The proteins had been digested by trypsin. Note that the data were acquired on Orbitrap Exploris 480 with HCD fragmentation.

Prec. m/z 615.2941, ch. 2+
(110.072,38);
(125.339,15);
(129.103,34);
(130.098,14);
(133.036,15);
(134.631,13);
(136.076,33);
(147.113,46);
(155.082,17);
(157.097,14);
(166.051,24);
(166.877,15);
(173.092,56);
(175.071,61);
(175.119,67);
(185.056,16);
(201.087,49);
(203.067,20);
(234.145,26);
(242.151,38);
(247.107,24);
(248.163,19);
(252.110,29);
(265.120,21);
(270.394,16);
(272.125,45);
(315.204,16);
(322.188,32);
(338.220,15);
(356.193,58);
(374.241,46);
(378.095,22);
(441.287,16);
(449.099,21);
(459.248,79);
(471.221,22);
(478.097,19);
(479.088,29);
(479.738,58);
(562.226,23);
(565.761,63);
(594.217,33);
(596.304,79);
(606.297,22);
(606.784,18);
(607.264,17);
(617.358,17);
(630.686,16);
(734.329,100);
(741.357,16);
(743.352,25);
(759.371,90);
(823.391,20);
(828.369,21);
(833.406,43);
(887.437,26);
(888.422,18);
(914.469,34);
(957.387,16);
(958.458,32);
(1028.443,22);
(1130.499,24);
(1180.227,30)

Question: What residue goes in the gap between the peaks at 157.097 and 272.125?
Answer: Here the gap is 115.028, a match for aspartate (D) with its residue mass of 115.027.

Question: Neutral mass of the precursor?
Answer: Subtract 1.00728 from the m/z and multiply the result by 2: 1228.574 Da.

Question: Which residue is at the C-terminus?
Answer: The residue is arginine (R).

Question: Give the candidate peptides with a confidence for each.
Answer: VGDAQYHHFR
Confidence: almost certain

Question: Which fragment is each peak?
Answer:
y1	175.119
y2	322.188
y3	459.248
y4	596.304
y5	759.371
y6	887.437
y7	958.458
y7^2	479.738
y9^2	565.761
b2	157.097
b3	272.125
b5	471.221
a2	129.103
parent-H2O^2	606.297
parent-NH3^2	606.784
imm. H	110.072
imm. Y	136.076

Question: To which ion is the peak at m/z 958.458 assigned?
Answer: The signal at m/z 958.458 corresponds to y7, namely the last 7 residues (AQYHHFR), charge 1+.